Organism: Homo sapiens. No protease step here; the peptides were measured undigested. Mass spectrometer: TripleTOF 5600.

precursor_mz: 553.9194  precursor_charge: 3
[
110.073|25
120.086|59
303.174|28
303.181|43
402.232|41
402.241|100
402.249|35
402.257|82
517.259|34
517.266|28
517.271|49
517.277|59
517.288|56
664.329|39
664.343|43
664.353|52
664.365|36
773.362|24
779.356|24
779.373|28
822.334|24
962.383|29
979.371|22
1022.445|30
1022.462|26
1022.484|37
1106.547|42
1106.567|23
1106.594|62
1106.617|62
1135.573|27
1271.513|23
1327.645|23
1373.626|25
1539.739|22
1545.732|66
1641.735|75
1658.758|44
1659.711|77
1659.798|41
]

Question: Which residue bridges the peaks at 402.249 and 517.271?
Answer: Here the gap is 115.022, a match for aspartate (D) with its residue mass of 115.027.

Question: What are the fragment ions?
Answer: 402.249 -> y3 +QRV | 517.271 -> y4 +D | 664.343 -> y5 +F | 779.373 -> y6 +D | 1022.462 -> y9 +GGE | 1135.573 -> y10 +L | 1373.626 -> y12 +TH | 1545.732 -> y14 +GD | 773.362 -> y14++ | 979.371 -> b10-NH3 | 110.073 -> immonium H

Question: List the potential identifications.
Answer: NGDTHLGGEDFDQRV
Estimated confidence: 0.99